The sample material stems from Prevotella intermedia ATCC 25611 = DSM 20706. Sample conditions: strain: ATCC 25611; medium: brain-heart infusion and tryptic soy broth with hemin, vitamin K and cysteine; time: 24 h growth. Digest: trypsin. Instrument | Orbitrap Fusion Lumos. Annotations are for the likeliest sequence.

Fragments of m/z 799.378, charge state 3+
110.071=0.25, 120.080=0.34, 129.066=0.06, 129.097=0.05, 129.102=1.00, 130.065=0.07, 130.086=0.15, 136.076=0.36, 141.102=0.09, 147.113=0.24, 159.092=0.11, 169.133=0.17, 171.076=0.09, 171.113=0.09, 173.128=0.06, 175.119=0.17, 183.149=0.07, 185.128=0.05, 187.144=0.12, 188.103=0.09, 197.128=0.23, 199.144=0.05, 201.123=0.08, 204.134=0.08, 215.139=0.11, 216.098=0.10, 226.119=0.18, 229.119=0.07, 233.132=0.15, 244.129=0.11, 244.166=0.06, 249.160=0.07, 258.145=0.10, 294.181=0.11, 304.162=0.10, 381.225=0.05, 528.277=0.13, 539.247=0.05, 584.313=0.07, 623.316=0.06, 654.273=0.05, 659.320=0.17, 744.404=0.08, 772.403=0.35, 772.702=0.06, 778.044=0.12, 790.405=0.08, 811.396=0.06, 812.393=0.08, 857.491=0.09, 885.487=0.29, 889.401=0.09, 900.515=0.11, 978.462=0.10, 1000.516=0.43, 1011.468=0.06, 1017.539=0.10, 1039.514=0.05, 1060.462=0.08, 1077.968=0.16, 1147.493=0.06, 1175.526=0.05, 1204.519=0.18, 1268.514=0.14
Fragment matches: y1 +K (147.113) | y2 +F (294.181) | y10 (1268.514) | b4 (528.277) | b5 +M (659.320) | b6 +L (772.403) | b7 +I (885.487) | b8 +D (1000.516) | b16^2+ (978.462) | y1-H2O (129.102) | y1-NH3 (130.086) | y8-CH4SO (1060.462) | y9-CH4SO (1147.493) | y10-CH4SO (1204.519) | b3-H2O (381.225) | b10-H2O^2+ (584.313) | a6 (744.404) | a7 (857.491) | prec-CH4SO^3+ (778.044) | imm. F (120.080) | imm. Y (136.076)
Likeliest peptide: ERIEMLIDKGSFEEYDM[Oxidation]FK
Est. probability: 99%
Elemental formula: C106H162N24O35S2 | Bond coverage: 9 of 18 | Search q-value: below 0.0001 | Order not fixed by the main ion series: E1-E4, G10-D16